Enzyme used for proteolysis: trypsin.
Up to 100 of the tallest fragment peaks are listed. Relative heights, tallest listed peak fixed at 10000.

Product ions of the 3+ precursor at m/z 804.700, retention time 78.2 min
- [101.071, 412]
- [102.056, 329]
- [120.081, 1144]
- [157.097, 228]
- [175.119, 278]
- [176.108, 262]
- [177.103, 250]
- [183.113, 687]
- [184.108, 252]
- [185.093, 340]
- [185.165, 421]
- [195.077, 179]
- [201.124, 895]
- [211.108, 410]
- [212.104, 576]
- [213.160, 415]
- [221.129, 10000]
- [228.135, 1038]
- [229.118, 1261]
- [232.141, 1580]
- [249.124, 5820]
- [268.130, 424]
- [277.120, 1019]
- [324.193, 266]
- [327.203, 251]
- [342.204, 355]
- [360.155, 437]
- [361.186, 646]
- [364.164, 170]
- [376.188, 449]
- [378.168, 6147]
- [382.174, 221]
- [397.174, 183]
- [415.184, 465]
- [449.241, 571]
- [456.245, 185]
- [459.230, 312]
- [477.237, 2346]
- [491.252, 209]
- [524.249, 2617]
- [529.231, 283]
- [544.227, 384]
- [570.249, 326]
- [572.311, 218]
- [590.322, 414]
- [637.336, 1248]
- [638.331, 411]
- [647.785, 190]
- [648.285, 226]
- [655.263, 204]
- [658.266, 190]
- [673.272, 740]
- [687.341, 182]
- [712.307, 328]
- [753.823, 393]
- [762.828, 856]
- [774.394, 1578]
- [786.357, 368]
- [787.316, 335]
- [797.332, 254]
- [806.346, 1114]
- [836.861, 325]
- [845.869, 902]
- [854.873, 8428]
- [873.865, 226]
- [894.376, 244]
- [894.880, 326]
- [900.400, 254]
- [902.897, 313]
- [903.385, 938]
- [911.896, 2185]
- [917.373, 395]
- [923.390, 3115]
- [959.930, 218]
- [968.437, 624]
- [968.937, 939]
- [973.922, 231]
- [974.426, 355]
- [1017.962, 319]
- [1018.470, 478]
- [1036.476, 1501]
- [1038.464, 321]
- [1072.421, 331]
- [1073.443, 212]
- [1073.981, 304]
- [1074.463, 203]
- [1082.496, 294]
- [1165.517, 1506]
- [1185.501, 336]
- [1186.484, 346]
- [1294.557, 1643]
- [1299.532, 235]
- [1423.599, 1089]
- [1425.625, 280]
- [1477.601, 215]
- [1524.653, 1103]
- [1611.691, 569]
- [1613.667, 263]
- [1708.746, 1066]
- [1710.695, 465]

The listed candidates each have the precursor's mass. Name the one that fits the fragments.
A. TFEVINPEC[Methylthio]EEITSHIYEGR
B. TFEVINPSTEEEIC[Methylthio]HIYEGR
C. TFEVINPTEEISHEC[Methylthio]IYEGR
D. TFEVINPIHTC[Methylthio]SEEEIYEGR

Answer: B

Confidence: almost certain, 99%
Interpreted peaks: 221.129 [a2], 854.873 [y14²⁺], 378.168 [b3], 249.124 [b2], 923.390 [y7], 524.249 [y4], 477.237 [b4], 911.896 [y15²⁺], 1294.557 [y10], 232.141 [y2], 774.394 [y6], 1165.517 [y9], 1036.476 [y8], 229.118 [EV internal], 637.336 [y5], 120.081 [F immonium], 806.346 [y13²⁺], 1524.653 [y12], 1423.599 [y11], 1708.746 [y14], 228.135 [IN internal], 277.120 [FE internal], 968.937 [y16²⁺+i], 903.385 [y15-NH3²⁺], 845.869 [y14-H2O²⁺], 201.124 [EV-CO internal], 762.828 [y12²⁺], 673.272 [PSTEEE internal], 361.186 [y3], 968.437 [y16²⁺], 212.104 [NP internal], 449.241 [a4], 1611.691 [y13], 1018.470 [y8-H2O], 415.184 [PSTE internal], 376.188 [FEV internal], 360.155 [b3-H2O], 185.165 [VI-CO internal], 213.160 [VI internal], 590.322 [b5], 211.108 [EV-H2O internal], 753.823 [y12-H2O²⁺], 544.227 [PSTEE internal], 342.204 [EVI internal], 185.093 [PS internal], 102.056 [E immonium], 712.307 [y11²⁺], 1017.962 [y17²⁺], 902.897 [y15-H2O²⁺], 459.230 [b4-H2O], 1073.981 [y18-NH3²⁺], 1082.496 [y18²⁺], 175.119 [y1], 324.193 [EVI-H2O internal], 184.108 [NP-CO internal], 327.203 [VIN internal], 157.097 [PS-CO internal], 648.285 [y10²⁺+i], 959.930 [y16-NH3²⁺], 572.311 [b5-H2O], 647.785 [y10²⁺], 456.245 [EVIN internal], 687.341 [b6-NH3]